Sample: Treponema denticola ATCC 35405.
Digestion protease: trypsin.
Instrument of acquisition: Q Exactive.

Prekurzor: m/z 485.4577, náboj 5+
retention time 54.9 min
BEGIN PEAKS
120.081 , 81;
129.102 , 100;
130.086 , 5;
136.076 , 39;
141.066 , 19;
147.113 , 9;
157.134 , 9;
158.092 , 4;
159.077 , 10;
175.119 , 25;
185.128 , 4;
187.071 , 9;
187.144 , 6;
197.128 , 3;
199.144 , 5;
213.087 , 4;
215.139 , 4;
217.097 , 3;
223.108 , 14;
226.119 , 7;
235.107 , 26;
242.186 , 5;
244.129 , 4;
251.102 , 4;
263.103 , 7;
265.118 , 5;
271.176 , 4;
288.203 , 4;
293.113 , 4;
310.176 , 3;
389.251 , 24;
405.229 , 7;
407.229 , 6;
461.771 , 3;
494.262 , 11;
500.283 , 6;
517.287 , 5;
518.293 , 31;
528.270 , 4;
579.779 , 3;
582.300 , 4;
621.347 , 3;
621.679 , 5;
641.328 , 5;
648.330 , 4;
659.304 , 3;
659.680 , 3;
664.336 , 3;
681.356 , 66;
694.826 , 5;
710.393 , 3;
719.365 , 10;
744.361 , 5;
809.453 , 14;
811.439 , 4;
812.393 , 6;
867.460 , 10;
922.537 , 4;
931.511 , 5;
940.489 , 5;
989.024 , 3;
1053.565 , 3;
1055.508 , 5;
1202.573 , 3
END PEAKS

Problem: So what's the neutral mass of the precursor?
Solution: The m/z less the proton mass (1.00728), all multiplied by 5, is 2422.252 Da.

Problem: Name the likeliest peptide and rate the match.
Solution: IADFDKNVRPDTELKYETLR
Confidence: 0.99

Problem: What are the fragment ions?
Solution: y1 at 175.119, y2 at 288.203, y3 at 389.251, y4 at 518.293, y5 at 681.356, y6 at 809.453, y6++ at 405.229, y7 at 922.537, y7++ at 461.771, y14++ at 867.460, y15++ at 931.511, y15+++ at 621.347, y16++ at 989.024, y16+++ at 659.680, b2 at 185.128, y1-NH3 at 158.092, y2-NH3 at 271.176, y4-H2O at 500.283, y5-NH3 at 664.336, y8-H2O++ at 517.287, a2 at 157.134, AD-CO internal at 159.077, AD internal at 187.071, TL-CO internal at 187.144, TL-H2O internal at 197.128, PD internal at 213.087, TL internal at 215.139, DF-CO internal at 235.107, LK internal at 242.186, DK internal at 244.129, DF internal at 263.103, YE-CO internal at 265.118, YE internal at 293.113, immonium F at 120.081, immonium Y at 136.076, y15+++ isotope at 621.679